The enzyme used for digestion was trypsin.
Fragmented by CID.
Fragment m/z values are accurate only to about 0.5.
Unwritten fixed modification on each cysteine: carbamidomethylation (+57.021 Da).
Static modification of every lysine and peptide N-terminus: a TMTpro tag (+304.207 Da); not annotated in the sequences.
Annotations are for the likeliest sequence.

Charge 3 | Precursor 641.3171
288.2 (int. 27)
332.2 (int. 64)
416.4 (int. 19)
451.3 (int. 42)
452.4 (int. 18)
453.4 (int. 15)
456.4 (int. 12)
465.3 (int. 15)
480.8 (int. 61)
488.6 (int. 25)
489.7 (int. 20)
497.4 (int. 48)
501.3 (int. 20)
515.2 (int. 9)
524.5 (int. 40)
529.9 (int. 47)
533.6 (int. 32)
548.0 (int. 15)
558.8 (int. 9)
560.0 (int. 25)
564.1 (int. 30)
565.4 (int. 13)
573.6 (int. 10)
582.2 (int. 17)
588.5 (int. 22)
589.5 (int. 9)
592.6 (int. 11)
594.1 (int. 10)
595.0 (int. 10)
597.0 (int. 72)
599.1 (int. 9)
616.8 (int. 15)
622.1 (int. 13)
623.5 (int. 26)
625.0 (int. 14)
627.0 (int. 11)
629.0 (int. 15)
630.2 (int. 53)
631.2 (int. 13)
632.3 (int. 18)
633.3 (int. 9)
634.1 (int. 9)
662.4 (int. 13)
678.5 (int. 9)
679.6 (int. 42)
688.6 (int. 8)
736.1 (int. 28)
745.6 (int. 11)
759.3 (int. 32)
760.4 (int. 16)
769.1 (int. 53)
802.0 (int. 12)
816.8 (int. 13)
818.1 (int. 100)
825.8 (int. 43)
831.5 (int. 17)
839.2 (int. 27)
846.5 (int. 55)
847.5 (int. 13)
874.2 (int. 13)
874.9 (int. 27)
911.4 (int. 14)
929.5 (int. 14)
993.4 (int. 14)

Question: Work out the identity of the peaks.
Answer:
288.2  y2
501.3  y4
630.2  y5
846.5  y7
993.4  y8
497.4  y8²⁺
548.0  y9²⁺
929.5  b5
818.1  b11²⁺
831.5  b5-H3PO4
911.4  b5-H2O
529.9  b6-H2O²⁺
533.6  b7-H3PO4²⁺
662.4  b9-H3PO4²⁺
769.1  b11-H3PO4²⁺
759.3  y6 or b10-H2O²⁺
631.2  y5 M+1
847.5  y7 M+1

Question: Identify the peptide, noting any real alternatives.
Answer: AVS[Phospho]WTFSEENVIR
P(correct): 0.98

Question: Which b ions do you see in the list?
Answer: b5 and b11.